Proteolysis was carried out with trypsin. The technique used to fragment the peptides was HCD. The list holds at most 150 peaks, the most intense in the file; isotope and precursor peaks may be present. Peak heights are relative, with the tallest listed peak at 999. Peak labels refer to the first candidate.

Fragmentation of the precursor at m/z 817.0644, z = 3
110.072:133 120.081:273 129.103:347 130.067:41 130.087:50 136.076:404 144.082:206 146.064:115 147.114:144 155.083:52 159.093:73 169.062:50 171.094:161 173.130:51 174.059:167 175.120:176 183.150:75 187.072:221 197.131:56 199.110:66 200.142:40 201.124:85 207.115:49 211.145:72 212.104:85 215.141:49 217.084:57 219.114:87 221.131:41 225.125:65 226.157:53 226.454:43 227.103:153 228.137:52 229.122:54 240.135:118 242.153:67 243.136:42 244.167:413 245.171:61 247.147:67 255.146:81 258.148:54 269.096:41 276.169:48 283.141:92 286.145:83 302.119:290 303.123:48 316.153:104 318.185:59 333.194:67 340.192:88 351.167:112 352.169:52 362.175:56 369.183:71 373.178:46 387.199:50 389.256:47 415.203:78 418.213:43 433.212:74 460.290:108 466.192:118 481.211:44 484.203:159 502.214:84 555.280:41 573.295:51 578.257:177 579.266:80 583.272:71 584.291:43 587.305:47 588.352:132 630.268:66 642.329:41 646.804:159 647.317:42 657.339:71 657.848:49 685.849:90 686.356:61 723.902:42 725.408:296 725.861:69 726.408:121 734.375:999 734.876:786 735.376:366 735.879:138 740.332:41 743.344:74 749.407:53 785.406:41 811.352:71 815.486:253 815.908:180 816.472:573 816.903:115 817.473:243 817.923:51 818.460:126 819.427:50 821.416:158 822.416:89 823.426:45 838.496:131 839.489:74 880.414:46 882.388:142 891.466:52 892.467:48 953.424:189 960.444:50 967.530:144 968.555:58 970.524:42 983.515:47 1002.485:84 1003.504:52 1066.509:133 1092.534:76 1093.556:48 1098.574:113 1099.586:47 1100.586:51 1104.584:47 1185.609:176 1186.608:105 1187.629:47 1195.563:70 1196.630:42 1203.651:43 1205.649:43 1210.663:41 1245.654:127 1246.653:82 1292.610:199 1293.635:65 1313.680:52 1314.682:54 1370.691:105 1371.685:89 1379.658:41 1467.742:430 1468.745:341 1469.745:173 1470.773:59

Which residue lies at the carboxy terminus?
Residue: arginine (R).

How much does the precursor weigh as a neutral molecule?
2448.171 Da, i.e. (m/z − 1.00728) × 3.

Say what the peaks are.
y1 (175.120), y2 (276.169), y3 (389.256), y4 (460.290), y5 (588.352), y6 (725.408), y7 (838.496), y8 (967.530), y9 (1098.574), y10 (1185.609), y12 (1313.680), y12^2 (657.339), y13 (1370.691), y13^2 (685.849), y14 (1467.742), y14^2 (734.375), b2 (187.072), b5 (502.214), y14-17^2 (725.861), b2-18 (169.062), b4-18 (369.183), b5-18 (484.203), b6-18 (583.272), a3 (258.148), int. PG (155.083), int. VT-28 (173.130), int. LT-18 (197.131), int. VT (201.124), int. PGG (212.104), int. LT (215.141), int. TD (217.084), int. FA (219.114), int. EI-18 (225.125), int. EI (243.136), int. VF (247.147), int. PGGA (283.141), int. VTD (316.153), int. VFA (318.185), int. DVF (362.175), int. DVFA (433.212), imm H (110.072), imm F (120.081), imm Y (136.076), y13^2 M+1 (686.356), y6 M+1 (726.408), y14^2 M+1 (734.876), y14^2 M+2 (735.376), y14^2 M+3 (735.879), y9 M+1 (1099.586), y9 M+2 (1100.586), y10 M+1 (1186.608), y12 M+1 (1314.682), y13 M+1 (1371.685), y14 M+1 (1468.745), y14 M+2 (1469.745)

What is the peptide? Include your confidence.
EGVTDVFAYPGGASMEIHQALTR [0.99]